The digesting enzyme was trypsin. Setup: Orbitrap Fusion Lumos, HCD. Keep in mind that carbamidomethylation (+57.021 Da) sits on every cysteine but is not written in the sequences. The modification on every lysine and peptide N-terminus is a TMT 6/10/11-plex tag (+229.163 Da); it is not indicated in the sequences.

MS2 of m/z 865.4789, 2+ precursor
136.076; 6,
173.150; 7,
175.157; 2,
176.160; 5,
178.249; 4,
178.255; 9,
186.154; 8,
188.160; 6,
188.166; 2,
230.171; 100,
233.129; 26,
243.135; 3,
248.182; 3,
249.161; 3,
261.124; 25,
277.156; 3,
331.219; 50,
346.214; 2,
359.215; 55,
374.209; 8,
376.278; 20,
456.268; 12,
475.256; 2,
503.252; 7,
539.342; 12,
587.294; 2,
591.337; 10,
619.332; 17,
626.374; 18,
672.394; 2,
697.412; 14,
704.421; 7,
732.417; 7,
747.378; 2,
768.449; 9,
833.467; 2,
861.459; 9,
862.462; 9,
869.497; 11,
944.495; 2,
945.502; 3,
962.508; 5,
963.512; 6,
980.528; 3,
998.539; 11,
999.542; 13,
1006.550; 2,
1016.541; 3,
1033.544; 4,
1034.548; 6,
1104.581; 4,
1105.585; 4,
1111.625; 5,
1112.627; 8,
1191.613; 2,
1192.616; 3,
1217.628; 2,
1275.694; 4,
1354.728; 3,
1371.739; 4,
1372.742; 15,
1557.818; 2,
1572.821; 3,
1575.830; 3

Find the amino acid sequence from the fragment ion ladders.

The precursor at m/z 865.4789, charge 2+, has a neutral mass of 1728.943 Da.

y series from the C-terminal end, starting value H2O + H+ (19.018):
y1 376.278: +357.260 = K(+229.16)
y2 539.342: +163.064 = Y
y3 626.374: +87.032 = S
y4 697.412: +71.038 = A
y5 768.449: +71.037 = A
y6 869.497: +101.048 = T
y7 998.539: +129.042 = E
y8 1111.625: +113.086 = L/I
y10 1371.739: +260.114 = tentatively L/I + M(+15.99), or P + Y, order unknown
From the final y ion to the full peptide (MH+): 358.21 = E with the terminal +229.16

b series, N-terminal end first, starting from the mass of a proton (1.007):
b1 359.215: +358.208 = E with the terminal +229.16
b2 456.268: +97.053 = P
b3 619.332: +163.064 = Y
b4 732.417: +113.085 = L/I
b5 861.459: +129.042 = E
b6 962.508: +101.049 = T
b7 1033.544: +71.036 = A
b8 1104.581: +71.037 = A
b9 1191.613: +87.032 = S
What is left from the last b ion to MH+ less water: 520.33 = tentatively K(+229.16) + Y, order unknown

The spectrum matches EPYIETAASYK, whose calculated mass is 1728.934 Da. Telling L from I takes more than these masses.

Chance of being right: 99%
Annotation: y1 at 376.278 | y2 at 539.342 | y3 at 626.374 | y4 at 697.412 | y5 at 768.449 | y6 at 869.497 | y7 at 998.539 | y8 at 1111.625 | y10 at 1371.739 | b1 at 359.215 | b2 at 456.268 | b3 at 619.332 | b4 at 732.417 | b5 at 861.459 | b6 at 962.508 | b7 at 1033.544 | b8 at 1104.581 | b9 at 1191.613 | y7-18 at 980.528 | b6-18 at 944.495 | a1 at 331.219 | a3 at 591.337 | a4 at 704.421 | a5 at 833.467 | internal-PY-28 at 233.129 | internal-IE at 243.135 | internal-YI-28 at 249.161 | internal-PY at 261.124 | internal-YI at 277.156 | internal-PYI at 374.209 | internal-PYIE at 503.252 | imm Y at 136.076 | intact tag at 230.171 | b5 isotope at 862.462 | y7 isotope at 999.542 | b8 isotope at 1105.585